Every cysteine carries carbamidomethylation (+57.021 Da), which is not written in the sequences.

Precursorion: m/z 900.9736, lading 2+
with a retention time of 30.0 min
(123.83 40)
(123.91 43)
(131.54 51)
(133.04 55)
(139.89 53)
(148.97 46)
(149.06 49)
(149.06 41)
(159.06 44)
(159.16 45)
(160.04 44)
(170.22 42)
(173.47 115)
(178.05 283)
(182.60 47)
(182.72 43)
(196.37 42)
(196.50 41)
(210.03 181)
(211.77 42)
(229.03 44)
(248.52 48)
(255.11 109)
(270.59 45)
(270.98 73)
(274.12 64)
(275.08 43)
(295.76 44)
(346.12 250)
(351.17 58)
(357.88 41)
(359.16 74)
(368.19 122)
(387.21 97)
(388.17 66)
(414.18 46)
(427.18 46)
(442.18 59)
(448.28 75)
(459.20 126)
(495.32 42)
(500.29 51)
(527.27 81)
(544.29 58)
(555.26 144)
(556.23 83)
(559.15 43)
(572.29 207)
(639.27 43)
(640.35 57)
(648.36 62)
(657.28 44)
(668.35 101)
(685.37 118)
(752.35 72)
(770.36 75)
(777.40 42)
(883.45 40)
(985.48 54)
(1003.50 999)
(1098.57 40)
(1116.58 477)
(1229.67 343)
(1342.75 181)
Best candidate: ANCLLIIPEEAETLSK
Confidence in the match: firm
Close rivals: n/a
Precursor error: -0.7 ppm
Explained intensity: 61%
Bonds covered: 8 of 15
From protein: Molybdopterin molybdenumtransferase (moeA, Q1PZY9)
Residues: 374-389
Protein's organism: Kuenenia stuttgartiensis
Measured neutral mass: 1799.933 Da
Peak identities: imm C(cam) = 133.04, int. CL = 274.12, int. NC = 275.08, b3 = 346.12, int. CLL = 387.21, int. NCL = 388.17, int. PEEA = 427.18, b4-NH3 = 442.18, y4 = 448.28, b4 = 459.20, int. CLLI = 500.29, a5 = 544.29, b5-NH3 = 555.26, int. PEEAE = 556.23, b5 = 572.29, y6 = 648.36, int. PEEAET = 657.28, b6-NH3 = 668.35, b6 = 685.37, y7 = 777.40, y9-H2O = 985.48, y9 = 1003.50, y10-H2O = 1098.57, y10 = 1116.58, y11 = 1229.67, y12 = 1342.75

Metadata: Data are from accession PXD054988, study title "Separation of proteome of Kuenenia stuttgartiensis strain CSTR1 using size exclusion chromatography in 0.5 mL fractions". Species: Candidatus Kuenenia stuttgartensis. The proteins underwent trypsin digestion. Which instrument and fragmentation? Orbitrap Fusion and HCD.